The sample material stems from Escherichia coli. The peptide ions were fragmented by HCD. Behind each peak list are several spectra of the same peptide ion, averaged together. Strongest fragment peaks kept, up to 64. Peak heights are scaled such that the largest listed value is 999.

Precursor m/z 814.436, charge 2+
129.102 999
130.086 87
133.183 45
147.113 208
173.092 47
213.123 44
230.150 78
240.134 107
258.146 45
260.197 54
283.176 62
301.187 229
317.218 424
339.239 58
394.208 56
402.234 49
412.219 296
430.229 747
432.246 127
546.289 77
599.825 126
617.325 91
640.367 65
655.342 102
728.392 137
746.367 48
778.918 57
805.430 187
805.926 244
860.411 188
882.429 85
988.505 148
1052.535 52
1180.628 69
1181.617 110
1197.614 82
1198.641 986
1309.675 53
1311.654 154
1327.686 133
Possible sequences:
#1 ATKEPIKNEANN[Deamidated]GLK	high, 99%
Mods: deamidation on N12
Intensity explained: 95%
Backbone bonds with an ion: 13 of 14
Taxon: Escherichia coli
Stretches of unproven order: P5-I6
Peak labels:
129.102,y1-H2O
1198.641,y11
430.229,b4
317.218,y3
412.219,b4-H2O
805.926,parent-NH3^2
301.187,b3
147.113,y1
860.411,y8
805.430,parent-H2O^2
1311.654,b12
988.505,y9
728.392,y13^2
1327.686,y12
432.246,y4
599.825,y11^2
1181.617,y11-NH3
240.134,int. KE-H2O
655.342,y12-H2O^2
617.325,y6
130.086,y1-NH3
230.150,int. TK
546.289,y5
1180.628,y11-H2O
640.367,b6
283.176,b3-H2O
339.239,int. PIK
778.918,y14^2
260.197,y2
1309.675,y12-H2O
402.234,a4
746.367,y7
173.092,b2
258.146,int. KE